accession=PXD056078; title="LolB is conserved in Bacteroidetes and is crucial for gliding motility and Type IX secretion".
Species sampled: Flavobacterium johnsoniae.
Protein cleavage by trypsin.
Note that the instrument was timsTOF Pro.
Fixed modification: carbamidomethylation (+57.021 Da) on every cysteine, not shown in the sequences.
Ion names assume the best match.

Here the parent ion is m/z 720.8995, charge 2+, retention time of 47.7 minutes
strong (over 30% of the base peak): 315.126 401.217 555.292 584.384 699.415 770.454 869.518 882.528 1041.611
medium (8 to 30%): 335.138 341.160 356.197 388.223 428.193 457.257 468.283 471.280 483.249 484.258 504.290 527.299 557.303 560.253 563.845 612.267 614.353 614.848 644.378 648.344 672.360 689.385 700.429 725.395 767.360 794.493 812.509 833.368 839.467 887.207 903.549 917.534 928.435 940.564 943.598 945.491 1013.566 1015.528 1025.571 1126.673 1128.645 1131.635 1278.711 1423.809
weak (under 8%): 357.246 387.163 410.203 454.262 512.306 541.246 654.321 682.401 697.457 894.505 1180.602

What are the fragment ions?
357.246 y3 +PLK
471.280 y4 +N
584.384 y5 +I
697.457 y6 +L
882.528 y8 +AN
1013.566 y9 +M
1126.673 y10 +L
563.845 y10 2+
315.126 b3 +ADQ
454.262 y4-NH3
410.203 b4-H2O
541.246 b5-H2O
612.267 b6-H2O

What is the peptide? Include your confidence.
ADQLMANLINPLK [very strong]

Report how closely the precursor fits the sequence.
Since the calculated m/z is 720.8976, the error works out to +2.6 ppm.

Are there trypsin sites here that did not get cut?
Zero missed sites.